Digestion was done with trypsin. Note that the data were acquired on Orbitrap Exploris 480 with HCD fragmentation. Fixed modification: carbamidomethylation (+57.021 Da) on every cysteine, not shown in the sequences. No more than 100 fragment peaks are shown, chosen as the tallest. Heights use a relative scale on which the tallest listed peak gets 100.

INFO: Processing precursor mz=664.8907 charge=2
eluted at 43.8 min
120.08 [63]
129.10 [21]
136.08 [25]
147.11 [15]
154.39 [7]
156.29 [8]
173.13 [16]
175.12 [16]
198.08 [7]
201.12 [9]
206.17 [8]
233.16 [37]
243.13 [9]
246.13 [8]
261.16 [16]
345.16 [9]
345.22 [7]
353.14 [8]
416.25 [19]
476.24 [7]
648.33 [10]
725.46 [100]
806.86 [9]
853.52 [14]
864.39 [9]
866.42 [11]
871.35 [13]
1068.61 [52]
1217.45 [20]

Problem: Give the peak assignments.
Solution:
- 120.08: imm F
- 175.12: y1
- 233.16: a2
- 261.16: b2
- 345.22: y3
- 416.25: y4
- 476.24: b5
- 725.46: y7
- 853.52: y8
- 1068.61: y11

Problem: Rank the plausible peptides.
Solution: LFGSAQPLVALGR
Conf.: confident, 99%

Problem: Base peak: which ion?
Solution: m/z 725.46 is assigned as y7, that is, the last 7 residues (PLVALGR), charge 1+.

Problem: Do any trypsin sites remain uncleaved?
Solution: The peptide contains none.

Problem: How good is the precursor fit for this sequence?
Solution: The error is +4.2 ppm, given a calculated m/z of 664.8879.

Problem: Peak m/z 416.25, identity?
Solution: Ion y4 is the peak at m/z 416.25: the last 4 residues (ALGR), charge 1+.